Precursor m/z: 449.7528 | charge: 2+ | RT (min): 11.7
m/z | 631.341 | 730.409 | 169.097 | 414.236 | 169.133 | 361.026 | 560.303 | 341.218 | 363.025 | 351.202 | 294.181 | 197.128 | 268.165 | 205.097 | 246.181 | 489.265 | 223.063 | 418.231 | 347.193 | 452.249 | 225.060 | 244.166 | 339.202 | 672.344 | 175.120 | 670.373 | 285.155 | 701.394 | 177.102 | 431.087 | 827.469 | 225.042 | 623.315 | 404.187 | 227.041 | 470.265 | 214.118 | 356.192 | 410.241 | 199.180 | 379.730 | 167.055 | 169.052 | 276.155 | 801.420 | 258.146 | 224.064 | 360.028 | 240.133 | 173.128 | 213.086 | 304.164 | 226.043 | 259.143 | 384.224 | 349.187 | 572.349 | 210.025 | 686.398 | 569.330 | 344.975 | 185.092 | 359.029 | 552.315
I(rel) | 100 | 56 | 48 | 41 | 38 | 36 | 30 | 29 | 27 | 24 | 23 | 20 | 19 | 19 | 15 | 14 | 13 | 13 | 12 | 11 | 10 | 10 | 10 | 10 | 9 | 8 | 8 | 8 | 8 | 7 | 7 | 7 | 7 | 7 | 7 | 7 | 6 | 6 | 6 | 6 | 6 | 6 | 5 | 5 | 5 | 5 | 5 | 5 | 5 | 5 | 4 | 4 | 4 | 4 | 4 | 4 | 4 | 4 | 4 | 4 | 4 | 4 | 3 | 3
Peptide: APVNVEAAK (confidence 0.60)
Labelled peaks:
418.231  y4
631.341  y6
730.409  y7
827.469  y8
414.236  y8++
169.097  b2
268.165  b3
410.241  int PVNV

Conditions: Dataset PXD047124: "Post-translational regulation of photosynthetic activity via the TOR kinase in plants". The sample was taken from Nicotiana benthamiana. Enzyme: trypsin. Spectra were recorded on Q Exactive using HCD fragmentation.